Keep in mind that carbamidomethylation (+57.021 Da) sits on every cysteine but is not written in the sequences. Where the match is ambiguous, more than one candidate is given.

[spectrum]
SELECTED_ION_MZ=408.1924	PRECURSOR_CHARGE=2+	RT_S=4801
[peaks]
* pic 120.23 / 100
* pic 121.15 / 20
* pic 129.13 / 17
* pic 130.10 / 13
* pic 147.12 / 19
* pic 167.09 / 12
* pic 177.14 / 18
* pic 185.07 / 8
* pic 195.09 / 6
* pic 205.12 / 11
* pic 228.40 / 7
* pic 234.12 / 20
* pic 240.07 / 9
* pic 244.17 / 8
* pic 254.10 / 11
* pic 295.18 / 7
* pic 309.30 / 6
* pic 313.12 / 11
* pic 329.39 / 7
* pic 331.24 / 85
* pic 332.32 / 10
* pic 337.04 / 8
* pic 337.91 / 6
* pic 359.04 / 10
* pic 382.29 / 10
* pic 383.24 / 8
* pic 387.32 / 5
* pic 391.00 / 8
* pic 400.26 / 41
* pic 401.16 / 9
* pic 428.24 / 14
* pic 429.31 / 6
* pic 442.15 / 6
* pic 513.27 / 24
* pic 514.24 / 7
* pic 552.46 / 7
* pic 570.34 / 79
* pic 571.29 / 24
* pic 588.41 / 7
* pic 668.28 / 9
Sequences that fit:
1. FGLS(+79.97)PSK: 99%
Modifications: phosphorylation on S4
Elemental formula: C34H55N8O13P
Share of listed intensity explained: 50%
Backbone bonds with an ion: 5 of 6
Taxon: Saccharomyces cerevisiae
Identified fragments: 331.24 [y3] | 570.34 [y6-H3PO4] | 400.26 [y4-H3PO4] | 513.27 [y5-H3PO4] | 234.12 [y2] | 147.12 [y1] | 177.14 [a2] | 129.13 [y1-H2O] | 205.12 [b2] | 401.16 [y4-H3PO4 isotope] | 668.28 [y6] | 514.24 [y5-H3PO4 isotope] | 387.32 [b4-H3PO4]

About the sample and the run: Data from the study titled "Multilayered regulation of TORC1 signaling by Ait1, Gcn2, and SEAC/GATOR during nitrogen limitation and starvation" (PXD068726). Species sampled: Saccharomyces cerevisiae. The proteins underwent trypsin digestion. Data acquired on Orbitrap Fusion Lumos. Low-resolution MS/MS; allow 0.5 m/z on fragment masses.